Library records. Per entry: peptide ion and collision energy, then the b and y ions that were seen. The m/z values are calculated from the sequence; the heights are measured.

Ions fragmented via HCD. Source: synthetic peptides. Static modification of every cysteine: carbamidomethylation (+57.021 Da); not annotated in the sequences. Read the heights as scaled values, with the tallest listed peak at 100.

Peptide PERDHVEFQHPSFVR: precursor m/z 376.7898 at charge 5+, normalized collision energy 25
137.597	1	y2++
175.119	24	y1
192.106	1	b3++
211.132	1	y3++
212.435	6	b5+++
227.103	1	b2
245.458	1	b6+++
248.138	1	y6+++
249.619	5	b4++
274.187	31	y2
288.472	8	b7+++
303.174	100	y5++
318.148	90	b5++
337.495	1	b8+++
339.847	1	y8+++
367.683	29	b6++
371.703	15	y6++
383.204	1	b3
415.884	1	y10+++
421.256	40	y3
425.867	6	b10+++
432.204	65	b7++
435.733	3	y7++
458.218	2	b11+++
487.229	11	b12+++
498.231	21	b4
505.738	30	b8++
508.288	88	y4
509.267	10	y8++
536.251	1	b13+++
569.767	28	b9++
573.788	11	y9++
605.341	77	y5
623.322	1	y10++
635.290	35	b5
638.297	8	b10++
734.358	7	b6
742.399	11	y6
863.401	7	b7
870.458	1	y7
1010.469	6	b8
1138.528	2	b9

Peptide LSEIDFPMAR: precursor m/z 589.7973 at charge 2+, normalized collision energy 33
175.119	16	y1
201.123	29	b2
246.156	4	y2
311.163	3	y5++
330.166	25	b3
377.197	6	y3
443.250	2	b4
474.249	77	y4
558.277	2	b5
621.318	100	y5
736.345	87	y6
849.429	42	y7
978.471	31	y8
1065.503	31	y9

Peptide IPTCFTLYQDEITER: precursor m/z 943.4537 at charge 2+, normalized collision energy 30
175.119	17	y1
211.144	21	b2
304.162	6	y2
312.192	13	b3
405.209	21	y3
472.222	16	b4
518.293	13	y4
619.291	13	b5
647.336	30	y5
720.339	21	b6
762.363	26	y6
787.861	7	y12++
833.423	8	b7
838.385	5	y13++
886.912	91	y14++
890.421	47	y7
996.486	4	b8
1053.485	100	y8
1124.544	2	b9
1166.569	50	y9
1239.571	3	b10
1267.616	64	y10
1368.614	3	b11
1414.685	31	y11
1574.716	18	y12
1675.763	17	y13
1772.816	2	y14

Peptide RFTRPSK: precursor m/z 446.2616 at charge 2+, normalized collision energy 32
147.113	78	y1
234.145	21	y2
281.166	100	b4++
331.198	71	y3
373.209	65	b6++
405.224	28	b3
588.346	54	y5
735.415	89	y6

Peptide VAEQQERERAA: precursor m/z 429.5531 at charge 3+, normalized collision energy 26
171.113	7	b2
366.193	1	y6++
430.223	4	y7++
485.733	1	b8++
494.252	10	y8++
558.773	61	y9++
594.292	100	y10++

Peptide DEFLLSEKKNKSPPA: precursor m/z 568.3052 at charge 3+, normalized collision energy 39
187.108	70	y2
245.077	59	b2
284.160	100	y3
371.193	5	y4
392.145	12	b3
435.264	4	y8++
505.229	2	b4
543.301	12	y10++
599.843	12	y11++
613.330	2	y6
656.385	8	y12++
729.919	7	y13++
741.425	4	y7
1085.595	2	y10

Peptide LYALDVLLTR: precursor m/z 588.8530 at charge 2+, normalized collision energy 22
175.119	4	y1
276.167	14	y2
277.155	91	b2
348.192	57	b3
389.251	18	y3
415.261	1	y7++
450.779	5	y8++
461.276	13	b4
502.335	22	y4
532.311	9	y9++
576.303	8	b5
601.403	16	y5
675.371	8	b6
716.430	47	y6
788.455	6	b7
829.514	34	y7
900.551	100	y8
901.539	41	b8
1002.587	1	b9
1063.615	8	y9

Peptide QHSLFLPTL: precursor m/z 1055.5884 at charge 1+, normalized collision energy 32
233.150	5	y2
266.125	61	b2
330.202	48	y3
353.157	41	b3
443.286	14	y4
466.241	36	b4
613.309	100	b5
726.393	96	b6
927.530	5	y8